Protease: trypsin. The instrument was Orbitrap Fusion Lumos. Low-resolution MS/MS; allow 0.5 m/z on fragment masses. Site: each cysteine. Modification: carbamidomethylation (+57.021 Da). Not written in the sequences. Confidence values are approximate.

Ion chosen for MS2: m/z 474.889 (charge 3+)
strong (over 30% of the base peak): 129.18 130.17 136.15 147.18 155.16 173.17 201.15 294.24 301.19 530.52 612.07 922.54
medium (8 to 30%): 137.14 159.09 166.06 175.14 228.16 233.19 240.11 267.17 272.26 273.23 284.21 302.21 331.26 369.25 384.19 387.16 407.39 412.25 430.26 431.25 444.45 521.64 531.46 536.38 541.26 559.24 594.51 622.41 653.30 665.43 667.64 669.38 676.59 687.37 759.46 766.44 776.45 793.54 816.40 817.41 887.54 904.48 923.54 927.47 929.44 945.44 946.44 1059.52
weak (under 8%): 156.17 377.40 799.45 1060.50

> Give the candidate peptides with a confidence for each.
{"AEYHEQEEIFK": 0.99}

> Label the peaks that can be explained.
ion	m/z
y1-H2O	129.18
Y immonium	136.15
y1	147.18
a2	173.17
b2	201.15
y2	294.24
y3	407.39
b7++	444.45
y8++	530.52
y4	536.38
y9++	612.07
y5	665.43
y10++	676.59
y6-NH3	776.45
y6	793.54
b7	887.54
y7-H2O	904.48
y7	922.54
y7 isotope	923.54
y8	1059.52
y8 isotope	1060.50

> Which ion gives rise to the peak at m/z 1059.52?
At m/z 1059.52: y8, corresponding to the last 8 residues (HEQEEIFK), charge 1+.

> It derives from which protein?
Serine/threonine-protein kinase tousled-like 1 (TLK1, Q9UKI8), residues 394 to 404 (not unique: other genes encoding it, 1).